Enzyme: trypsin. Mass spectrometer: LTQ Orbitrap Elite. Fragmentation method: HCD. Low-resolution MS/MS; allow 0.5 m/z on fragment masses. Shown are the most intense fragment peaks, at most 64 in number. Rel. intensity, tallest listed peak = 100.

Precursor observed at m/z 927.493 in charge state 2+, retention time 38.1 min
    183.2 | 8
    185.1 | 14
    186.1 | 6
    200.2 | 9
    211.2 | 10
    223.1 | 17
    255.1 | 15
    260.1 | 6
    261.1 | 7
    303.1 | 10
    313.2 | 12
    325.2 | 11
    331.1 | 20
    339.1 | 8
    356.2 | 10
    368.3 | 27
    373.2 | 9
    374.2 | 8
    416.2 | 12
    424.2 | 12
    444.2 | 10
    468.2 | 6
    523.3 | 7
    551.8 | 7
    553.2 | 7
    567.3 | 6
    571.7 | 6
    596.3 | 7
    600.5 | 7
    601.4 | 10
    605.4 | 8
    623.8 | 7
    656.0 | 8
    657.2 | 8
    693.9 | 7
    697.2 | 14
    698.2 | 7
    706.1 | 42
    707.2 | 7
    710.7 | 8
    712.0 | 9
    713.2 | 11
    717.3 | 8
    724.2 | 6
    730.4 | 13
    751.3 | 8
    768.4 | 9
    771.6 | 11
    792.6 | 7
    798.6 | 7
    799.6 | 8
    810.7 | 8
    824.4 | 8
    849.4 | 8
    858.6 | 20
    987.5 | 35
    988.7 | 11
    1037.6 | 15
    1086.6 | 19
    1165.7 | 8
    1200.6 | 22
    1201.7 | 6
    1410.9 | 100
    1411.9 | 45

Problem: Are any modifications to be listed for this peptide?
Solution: No.

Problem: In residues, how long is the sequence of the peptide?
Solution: Residue count: 17.

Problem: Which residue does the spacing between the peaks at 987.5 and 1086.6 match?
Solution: gap=99.1; residue=valine (V); residue mass=99.1

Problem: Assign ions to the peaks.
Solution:
y5: 601.4
y6 +E: 730.4
y7 +Q: 858.6
y8 +E: 987.5
y9 +V: 1086.6
y10 +N: 1200.6
y12 +PL: 1410.9
y12^2: 706.1
y13^2 +M: 771.6
b2 +IA: 185.1
b4 +AG: 313.2
b5 +M: 444.2
b8 +PLN: 768.4
y3-H2O: 356.2
b6-H2O: 523.3
b9-H2O: 849.4
a5: 416.2
y8 iso1: 988.7
y10 iso1: 1201.7
y12 iso1: 1411.9

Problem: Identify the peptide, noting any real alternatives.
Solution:
- IAAGMPLNVEQENIQVK: almost certain

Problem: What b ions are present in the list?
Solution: b2, b4, b5 and b8.